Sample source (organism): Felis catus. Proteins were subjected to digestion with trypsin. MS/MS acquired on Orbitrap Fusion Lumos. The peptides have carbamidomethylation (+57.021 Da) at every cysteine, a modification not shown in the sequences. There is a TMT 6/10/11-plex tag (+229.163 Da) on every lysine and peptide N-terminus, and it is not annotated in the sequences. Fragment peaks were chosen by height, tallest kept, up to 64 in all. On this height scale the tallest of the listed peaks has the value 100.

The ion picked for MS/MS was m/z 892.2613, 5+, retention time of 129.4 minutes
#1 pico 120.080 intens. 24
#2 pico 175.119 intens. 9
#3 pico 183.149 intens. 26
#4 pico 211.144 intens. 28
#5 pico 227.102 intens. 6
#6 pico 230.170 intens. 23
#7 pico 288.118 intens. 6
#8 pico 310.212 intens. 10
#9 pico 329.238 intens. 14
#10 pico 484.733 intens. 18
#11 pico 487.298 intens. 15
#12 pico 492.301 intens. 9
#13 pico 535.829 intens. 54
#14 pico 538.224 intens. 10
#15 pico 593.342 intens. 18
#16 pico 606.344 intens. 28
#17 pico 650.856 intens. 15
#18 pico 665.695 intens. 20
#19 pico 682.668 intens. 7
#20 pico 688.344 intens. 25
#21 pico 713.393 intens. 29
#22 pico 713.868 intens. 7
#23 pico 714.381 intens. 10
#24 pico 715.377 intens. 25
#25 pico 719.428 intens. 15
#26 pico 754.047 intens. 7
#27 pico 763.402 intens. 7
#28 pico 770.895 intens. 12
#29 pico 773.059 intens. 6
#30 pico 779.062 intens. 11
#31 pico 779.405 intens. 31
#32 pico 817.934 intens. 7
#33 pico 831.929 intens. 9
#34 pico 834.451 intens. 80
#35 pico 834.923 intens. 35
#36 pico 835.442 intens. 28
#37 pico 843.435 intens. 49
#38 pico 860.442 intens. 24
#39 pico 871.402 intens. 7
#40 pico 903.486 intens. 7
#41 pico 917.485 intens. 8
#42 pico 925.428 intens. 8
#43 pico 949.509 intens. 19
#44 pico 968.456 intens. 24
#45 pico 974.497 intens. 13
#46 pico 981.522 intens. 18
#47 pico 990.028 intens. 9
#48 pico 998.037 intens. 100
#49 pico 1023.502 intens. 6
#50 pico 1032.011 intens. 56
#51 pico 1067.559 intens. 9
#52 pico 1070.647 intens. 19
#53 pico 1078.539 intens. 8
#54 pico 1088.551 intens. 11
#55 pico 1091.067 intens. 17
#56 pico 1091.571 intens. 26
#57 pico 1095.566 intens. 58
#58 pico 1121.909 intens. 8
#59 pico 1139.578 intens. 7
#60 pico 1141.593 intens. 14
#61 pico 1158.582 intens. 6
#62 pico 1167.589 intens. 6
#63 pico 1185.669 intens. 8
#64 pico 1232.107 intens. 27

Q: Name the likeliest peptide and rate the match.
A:
1. VYNLDFNPPHVHGIDDITGEPLVQQEDDKPEAVAAR, 0.99

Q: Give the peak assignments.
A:
* 998.037 = y16 2+
* 834.451 = b5
* 1095.566 = b7
* 1032.011 = b16 2+
* 535.829 = y8 2+
* 843.435 = y13 2+
* 834.923 = y13-NH3 2+
* 779.405 = y12 2+
* 713.393 = y7
* 211.144 = PL internal
* 606.344 = b3
* 1232.107 = b20 2+
* 1091.571 = y18 2+ M+1
* 183.149 = PL-CO internal
* 715.377 = y11 2+
* 688.344 = b16 3+
* 860.442 = b13 2+
* 120.080 = immonium F
* 230.170 = tag ion
* 665.695 = y16 3+
* 1070.647 = y8
* 949.509 = y15 2+
* 981.522 = b6
* 593.342 = y9 2+
* 1091.067 = y18 2+
* 650.856 = y10 2+
* 719.428 = b4
* 487.298 = y5
* 329.238 = b1
* 1141.593 = y19 2+
* 974.497 = b15 2+
* 770.895 = y12-NH3 2+
* 1088.551 = b17 2+
* 310.212 = PLV internal
* 492.301 = b2
* 175.119 = y1
* 831.929 = b12 2+
* 1078.539 = b7-NH3
* 1185.669 = y9
* 713.868 = b10 2+
* 763.402 = b11 2+
* 1167.589 = b19 2+
* 227.102 = EP internal
* 288.118 = TGE internal
* 1023.502 = b16-NH3 2+
* 1158.582 = b19-H2O 2+

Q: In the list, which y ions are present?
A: y1, y5, y7, y8, y9, y10, y11, y12, y13, y15, y16, y18 and y19.

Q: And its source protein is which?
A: Adenylate kinase 4 (AK4, A0ABI7YK94), residues 296 to 331.

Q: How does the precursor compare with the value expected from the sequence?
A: Expected m/z 892.2614; deviation -0.1 ppm.